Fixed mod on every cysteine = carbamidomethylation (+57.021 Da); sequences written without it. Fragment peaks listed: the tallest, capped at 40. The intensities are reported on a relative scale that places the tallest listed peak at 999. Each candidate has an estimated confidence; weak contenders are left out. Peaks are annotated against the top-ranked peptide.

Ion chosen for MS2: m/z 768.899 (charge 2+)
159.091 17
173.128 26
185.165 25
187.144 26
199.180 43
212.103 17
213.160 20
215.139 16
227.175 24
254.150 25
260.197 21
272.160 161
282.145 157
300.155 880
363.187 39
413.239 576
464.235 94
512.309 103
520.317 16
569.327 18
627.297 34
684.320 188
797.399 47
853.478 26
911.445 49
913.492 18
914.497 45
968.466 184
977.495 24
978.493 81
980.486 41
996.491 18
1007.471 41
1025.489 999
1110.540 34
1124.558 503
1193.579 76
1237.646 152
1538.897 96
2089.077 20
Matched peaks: 363.187 -> y3+; 464.235 -> y4+; 627.297 -> y5+; 684.320 -> y6+; 797.399 -> y7+; 911.445 -> y8+; 968.466 -> y9+; 1025.489 -> y10+; 1124.558 -> y11+; 1237.646 -> y12+; 300.155 -> b3+; 413.239 -> b4+; 512.309 -> b5+; 569.327 -> b6+; 853.478 -> b9+; 1007.471 -> y10-H2O+; 282.145 -> b3-H2O+; 272.160 -> a3+; 185.165 -> int. LV-CO; 187.144 -> int. TI-CO; 199.180 -> int. IL-CO; 213.160 -> int. LV; 215.139 -> int. TI; 227.175 -> int. IL
Putative peptide: [Formyl]-GTILVGGNIGYTSEK - 80%; alternatively GT[Formyl]ILVGGNIGYTSEK - 5%

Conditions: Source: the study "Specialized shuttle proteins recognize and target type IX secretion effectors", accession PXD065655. The specimen is from Flavobacterium johnsoniae. Recorded for this sample: strain: CJ1827 (streptomycin-resistant derivative of ATCC 17061); material: cell lysate; medium: Casitone Yeast Extract (CYE); extract: anti-GFP co-immunoprecipitation after DSSO cross-linking. The enzyme used for digestion was trypsin. Data acquired on Q Exactive Plus. Where isotope peaks gave a fragment's charge, it was converted to its singly charged m/z.